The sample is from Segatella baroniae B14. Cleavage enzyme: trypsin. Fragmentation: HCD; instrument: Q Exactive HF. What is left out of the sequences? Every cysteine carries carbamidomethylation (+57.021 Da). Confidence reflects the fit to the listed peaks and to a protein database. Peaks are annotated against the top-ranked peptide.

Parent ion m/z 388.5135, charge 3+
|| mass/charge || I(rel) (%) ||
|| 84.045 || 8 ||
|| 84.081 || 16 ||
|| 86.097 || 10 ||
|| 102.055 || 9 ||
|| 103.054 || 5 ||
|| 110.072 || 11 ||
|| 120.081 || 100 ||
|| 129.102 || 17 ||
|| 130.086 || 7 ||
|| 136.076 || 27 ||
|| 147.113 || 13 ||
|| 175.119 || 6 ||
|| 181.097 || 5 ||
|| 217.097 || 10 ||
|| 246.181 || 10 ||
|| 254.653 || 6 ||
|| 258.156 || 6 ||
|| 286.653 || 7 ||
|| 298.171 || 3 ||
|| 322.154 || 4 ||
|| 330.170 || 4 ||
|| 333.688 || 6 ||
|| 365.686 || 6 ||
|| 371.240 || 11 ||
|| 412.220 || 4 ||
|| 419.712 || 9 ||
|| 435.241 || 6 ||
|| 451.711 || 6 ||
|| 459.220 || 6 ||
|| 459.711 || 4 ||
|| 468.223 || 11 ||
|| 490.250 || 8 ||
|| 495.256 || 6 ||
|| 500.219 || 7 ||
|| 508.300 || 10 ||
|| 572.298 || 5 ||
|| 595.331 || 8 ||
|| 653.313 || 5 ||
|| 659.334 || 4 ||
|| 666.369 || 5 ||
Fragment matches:
175.119  y1
322.154  y2
435.241  y3
572.298  y4
286.653  y4 2+
659.334  y5
330.170  y5 2+
365.686  y6 2+
451.711  y8 2+
258.156  y2-CH4SO
371.240  y3-CH4SO
508.300  y4-CH4SO
254.653  y4-CH4SO 2+
595.331  y5-CH4SO
298.171  y5-CH4SO 2+
666.369  y6-CH4SO
333.688  y6-CH4SO 2+
419.712  y8-CH4SO 2+
500.219  y9-NH3 2+
86.097  imm(L/I)
110.072  imm(H)
120.081  imm(F)
Interpretation: FNGDASHIM(ox)R [firm, 99%]
Modifications: oxidation on M9 | Elemental formula: C48H74N16O16S | Theoretical neutral mass: 1162.5189 Da | Precursor mass error: -0.2 ppm | Explained intensity: 59% | Backbone bonds with an ion: 7 of 9 | Source protein: Putative TonB-dependent outer membrane receptor protein (PBR_1092, D8E003) | Species: Segatella baroniae | Observed mass: 1162.519 Da